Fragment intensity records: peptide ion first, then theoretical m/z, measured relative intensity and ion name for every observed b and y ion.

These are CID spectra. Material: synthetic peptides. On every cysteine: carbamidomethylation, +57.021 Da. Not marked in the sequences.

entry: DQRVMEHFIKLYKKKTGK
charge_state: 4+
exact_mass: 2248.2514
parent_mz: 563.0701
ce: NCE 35
mz: [204.134, 217.142, 230.494, 244.093, 250.135, 281.190, 299.473, 305.182, 315.655, 322.543, 345.237, 348.496, 365.241, 380.176, 386.190, 400.194, 426.769, 428.889, 433.277, 466.583, 483.311, 497.645, 499.262, 520.938, 522.240, 540.659, 547.358, 578.782, 584.339, 603.900, 606.335, 617.362, 630.303, 642.830, 649.033, 677.434, 682.715, 689.467, 699.372, 701.723, 745.964, 759.345, 780.903, 810.485, 844.951, 852.530, 876.005, 896.404, 908.998, 925.540, 965.614, 973.046, 1003.590, 1023.570, 1043.473, 1067.620, 1093.709, 1156.557, 1206.793, 1284.652, 1353.862, 1560.799]
intensity: [26, 77, 27, 89, 23, 22, 25, 102, 47, 23, 44, 24, 29, 55, 43, 104, 128, 36, 205, 70, 166, 699, 333, 341, 768, 217, 497, 226, 75, 388, 186, 100, 233, 297, 516, 999, 273, 283, 121, 389, 176, 699, 295, 116, 86, 99, 40, 160, 58, 20, 74, 27, 8, 4, 22, 2, 14, 20, 4, 4, 2, 1]
ann: ["y2", "y4 2+", "y6 3+", "b2", "b4 2+", "y5 2+", "b7 3+", "y3", "b5 2+", "y8 3+", "y6 2+", "b8 3+", "y9 3+", "b6 2+", "b9 3+", "b3", "y7 2+", "b10 3+", "y4", "b11 3+", "y8 2+", "y12 3+", "b4", "b12 3+", "b8 2+", "y13 3+", "y9 2+", "b9 2+", "y14 3+", "y10 2+", "b14 3+", "y15 3+", "b5", "b10 2+", "b15 3+", "y11 2+", "b16 3+", "y6", "b11 2+", "b17 3+", "y12 2+", "b6", "b12 2+", "y13 2+", "b13 2+", "y7", "y14 2+", "b7", "b14 2+", "y15 2+", "y8", "b15 2+", "y16 2+", "b16 2+", "b8", "y17 2+", "y9", "b9", "y10", "b10", "y11", "b12"]

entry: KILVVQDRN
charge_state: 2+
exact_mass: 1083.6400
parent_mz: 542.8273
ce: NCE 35
mz: [242.186, 277.207, 289.162, 316.162, 341.237, 355.270, 365.696, 404.189, 422.238, 454.339, 476.801, 478.780, 532.247, 553.407, 631.316, 681.466, 730.384, 796.493, 843.468, 952.594, 956.552]
intensity: [78, 1, 99, 4, 9, 92, 6, 76, 14, 188, 153, 40, 225, 69, 576, 33, 451, 125, 999, 10, 432]
ann: ["b2", "b5 2+", "y2", "y5 2+", "b6 2+", "b3", "y6 2+", "y3", "y7 2+", "b4", "b8 2+", "y8 2+", "y4", "b5", "y5", "b6", "y6", "b7", "y7", "b8", "y8"]

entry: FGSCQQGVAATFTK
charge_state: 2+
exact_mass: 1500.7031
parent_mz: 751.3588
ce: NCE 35
mz: [248.160, 292.129, 369.213, 395.229, 397.724, 452.160, 496.277, 525.783, 567.314, 580.218, 605.798, 638.351, 649.314, 677.825, 708.277, 737.419, 765.298, 794.441, 864.367, 922.499, 935.404, 1006.441, 1050.558, 1107.489, 1210.589, 1254.557, 1297.620, 1354.642, 1355.605]
intensity: [79, 16, 8, 219, 12, 59, 483, 21, 373, 112, 207, 999, 177, 74, 205, 152, 21, 911, 220, 356, 112, 203, 270, 93, 44, 50, 8, 27, 53]
ann: ["y2", "b3", "y7 2+", "y3", "y8 2+", "b4", "y4", "y10 2+", "y5", "b5", "y11 2+", "y6", "y12 2+", "y13 2+", "b6", "y7", "b7", "y8", "b8", "y9", "b9", "b10", "y10", "b11", "y11", "b12", "y12", "y13", "b13"]

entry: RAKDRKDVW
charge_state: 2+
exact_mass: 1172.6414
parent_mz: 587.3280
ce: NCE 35
mz: [205.097, 228.146, 274.147, 304.166, 314.188, 352.198, 356.240, 378.235, 409.711, 419.193, 471.267, 485.283, 509.277, 547.287, 627.369, 703.389, 755.464, 818.416, 870.490, 946.510, 969.559, 1017.548]
intensity: [629, 15, 14, 10, 8, 16, 15, 7, 22, 65, 245, 757, 38, 36, 13, 19, 26, 10, 35, 72, 999, 5]
ann: ["y1", "b2", "y4 2+", "y2", "b5 2+", "y5 2+", "b3", "b6 2+", "y6 2+", "y3", "b4", "b8 2+", "y8 2+", "y4", "b5", "y5", "b6", "y6", "b7", "y7", "b8", "y8"]